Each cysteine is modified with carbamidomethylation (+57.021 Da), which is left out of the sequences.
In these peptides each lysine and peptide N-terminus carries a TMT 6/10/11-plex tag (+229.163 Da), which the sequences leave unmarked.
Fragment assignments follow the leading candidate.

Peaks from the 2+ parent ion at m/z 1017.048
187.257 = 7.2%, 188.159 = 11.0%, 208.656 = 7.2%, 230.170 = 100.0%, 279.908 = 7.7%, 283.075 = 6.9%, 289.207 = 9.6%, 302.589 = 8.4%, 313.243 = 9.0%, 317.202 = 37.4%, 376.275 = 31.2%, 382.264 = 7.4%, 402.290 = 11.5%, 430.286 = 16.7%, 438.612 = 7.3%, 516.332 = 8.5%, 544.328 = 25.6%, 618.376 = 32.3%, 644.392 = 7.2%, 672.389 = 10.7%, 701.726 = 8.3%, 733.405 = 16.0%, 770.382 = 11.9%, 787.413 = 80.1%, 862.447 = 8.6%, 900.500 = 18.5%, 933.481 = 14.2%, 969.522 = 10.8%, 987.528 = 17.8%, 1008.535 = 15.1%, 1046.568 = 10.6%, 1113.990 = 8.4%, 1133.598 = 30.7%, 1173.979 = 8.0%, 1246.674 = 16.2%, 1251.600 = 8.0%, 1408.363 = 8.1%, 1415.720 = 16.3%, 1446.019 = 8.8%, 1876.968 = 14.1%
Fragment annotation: cleaved tag 230.170 | a1+ 289.207 | b1+ 317.202 | y1+ 376.275 | a2+ 402.290 | b2+ 430.286 | a3+ 516.332 | b3+ 544.328 | y3+ 618.376 | a4+ 644.392 | b4+ 672.389 | y4+ 733.405 | b5-NH3+ 770.382 | b5+ 787.413 | y5+ 862.447 | b6+ 900.500 | y6+ 933.481 | b7-H2O+ 969.522 | b7+ 987.528 | p-NH3++ 1008.535 | y7+ 1046.568 | y8+ 1133.598 | y9+ 1246.674 | b11+ 1415.720
Best match: SLNQDISLAEDNQK
ID confidence: confident, 99%
Modified residues: only the fixed ones
Bond coverage: 12 of 13
Species: Mus musculus
Measured neutral mass: 2032.081 Da

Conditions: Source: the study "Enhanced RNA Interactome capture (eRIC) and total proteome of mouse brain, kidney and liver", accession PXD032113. Species of origin: Mus musculus. Organ cryosections UV-crosslinked (254 nm) or not, lysed, poly(A) RNPs captured on LNA2.T beads and RNase-eluted; SP3 digestion, TMT10plex labelling, high-pH fractionation; nano-LC C18 on Orbitrap Fusion Lumos, positive DDA. Recorded for this sample: strain: C57BL/6J; genotype: wild type. The protein sample was treated with trypsin for digestion. The data come from Orbitrap Fusion Lumos.